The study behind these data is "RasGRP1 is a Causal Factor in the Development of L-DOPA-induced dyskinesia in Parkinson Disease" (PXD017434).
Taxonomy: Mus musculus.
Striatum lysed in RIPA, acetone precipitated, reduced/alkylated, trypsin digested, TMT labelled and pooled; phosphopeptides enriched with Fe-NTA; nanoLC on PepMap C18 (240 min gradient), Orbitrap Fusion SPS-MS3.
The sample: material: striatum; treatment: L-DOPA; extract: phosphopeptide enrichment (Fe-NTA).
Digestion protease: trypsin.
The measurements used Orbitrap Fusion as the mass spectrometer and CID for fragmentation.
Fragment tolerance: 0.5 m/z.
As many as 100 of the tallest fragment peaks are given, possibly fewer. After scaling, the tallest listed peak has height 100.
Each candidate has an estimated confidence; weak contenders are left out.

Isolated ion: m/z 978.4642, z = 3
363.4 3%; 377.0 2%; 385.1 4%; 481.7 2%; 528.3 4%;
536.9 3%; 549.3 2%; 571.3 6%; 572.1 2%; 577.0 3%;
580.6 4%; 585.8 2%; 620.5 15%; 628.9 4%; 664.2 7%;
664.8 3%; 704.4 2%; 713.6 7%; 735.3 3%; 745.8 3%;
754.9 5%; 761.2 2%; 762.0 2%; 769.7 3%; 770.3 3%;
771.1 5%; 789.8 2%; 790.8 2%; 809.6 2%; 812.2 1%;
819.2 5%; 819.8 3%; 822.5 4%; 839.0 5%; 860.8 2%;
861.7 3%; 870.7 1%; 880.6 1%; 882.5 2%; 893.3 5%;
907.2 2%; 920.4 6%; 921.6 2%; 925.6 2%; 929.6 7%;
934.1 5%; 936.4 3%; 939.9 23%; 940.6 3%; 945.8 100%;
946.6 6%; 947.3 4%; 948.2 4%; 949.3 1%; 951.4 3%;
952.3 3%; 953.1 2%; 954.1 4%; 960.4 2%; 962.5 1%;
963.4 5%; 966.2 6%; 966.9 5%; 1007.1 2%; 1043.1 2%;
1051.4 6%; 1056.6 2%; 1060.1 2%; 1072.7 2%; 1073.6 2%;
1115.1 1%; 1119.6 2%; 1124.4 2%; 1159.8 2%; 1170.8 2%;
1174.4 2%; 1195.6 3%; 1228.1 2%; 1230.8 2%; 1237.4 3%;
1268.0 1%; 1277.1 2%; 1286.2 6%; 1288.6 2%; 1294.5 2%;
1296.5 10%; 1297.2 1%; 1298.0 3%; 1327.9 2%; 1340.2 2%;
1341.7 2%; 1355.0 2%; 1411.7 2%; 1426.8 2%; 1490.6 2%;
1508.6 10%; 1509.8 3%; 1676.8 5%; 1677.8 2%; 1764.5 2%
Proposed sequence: [TMT6plex]-K[TMT6plex]LS[Phospho]SSESPAPDTGSSAASGEADTSR (prob. 0.55); alternatively [TMT6plex]-K[TMT6plex]LSS[Phospho]SESPAPDTGSSAASGEADTSR (prob. 0.25); alternatively [TMT6plex]-K[TMT6plex]LSSS[Phospho]ESPAPDTGSSAASGEADTSR (prob. 0.20)
The peaks do not settle the modification site.
Source protein: Kinesin-like protein KIF21A (Kif21a, Q9QXL2); Residues: 853-877; Observed mass: 2932.371 Da
Ion assignments (best match): 945.8 [precursor-H3PO4+++] | 620.5 [b7-H2O++] | 1508.6 [y16] | 1296.5 [y14] | 1051.4 [y11] | 1286.2 [b22++] | 1676.8 [y18] | 754.9 [y16++] | 893.3 [y9] | 839.0 [y18++] | 628.9 [b8-H3PO4++] | 1195.6 [y13] | 536.9 [b6-H3PO4++] | 735.3 [y7] | 1509.8 [y16 iso1] | 770.3 [b11-H3PO4++] | 549.3 [y5] | 1490.6 [y16-H2O] | 585.8 [b6++] | 1677.8 [y18 iso1]